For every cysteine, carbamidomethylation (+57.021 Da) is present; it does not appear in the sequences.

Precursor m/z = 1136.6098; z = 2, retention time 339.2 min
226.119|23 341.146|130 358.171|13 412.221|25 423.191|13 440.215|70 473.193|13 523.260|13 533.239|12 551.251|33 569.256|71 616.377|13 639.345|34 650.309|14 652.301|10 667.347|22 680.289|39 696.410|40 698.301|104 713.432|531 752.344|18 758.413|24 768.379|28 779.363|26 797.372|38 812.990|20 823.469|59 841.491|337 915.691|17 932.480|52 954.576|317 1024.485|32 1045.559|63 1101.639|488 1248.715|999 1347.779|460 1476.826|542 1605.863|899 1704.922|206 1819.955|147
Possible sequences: {"GGLPQDVEEVFFLQPSQILR": "99%"}
Calculated monoisotopic mass: 2271.1899 Da
Matched intensity: 93%
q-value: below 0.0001
Measured neutral mass: 2271.205 Da
Ions assigned:
| m/z | ion |
|---|---|
| 1248.715 | y10 |
| 1605.863 | y13 |
| 1476.826 | y12 |
| 713.432 | y6 |
| 1101.639 | y9 |
| 1347.779 | y11 |
| 841.491 | y7 |
| 954.576 | y8 |
| 1704.922 | y14 |
| 1819.955 | y15 |
| 341.146 | internal PQD |
| 698.301 | internal PQDVEE |
| 569.256 | internal PQDVE |
| 440.215 | internal PQDV |
| 823.469 | y7-H2O |
| 696.410 | y6-NH3 |
| 639.345 | a7 |
| 551.251 | b6-NH3 |
| 1024.485 | b10 |
| 779.363 | b8-NH3 |
| 226.119 | internal PQ |
| 667.347 | b7 |
| 650.309 | b7-NH3 |
| 616.377 | y5 |

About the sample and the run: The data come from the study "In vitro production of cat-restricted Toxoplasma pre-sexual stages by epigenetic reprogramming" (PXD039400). The study covers Homo sapiens and Toxoplasma gondii RH. Conditions of this sample: strain: RH AP2XII-1 mAID / AP2XI-2 mAID; material: infected human foreskin fibroblast cells; genotype: AP2XII-1 and AP2XI-2 conditional double knockdown (auxin-inducible degron); treatment: indole-3-acetic acid (AP2 depletion); time: 48 h; medium: DMEM with 10% fetal bovine serum. Proteolysis: trypsin. Instrument | Q Exactive HF.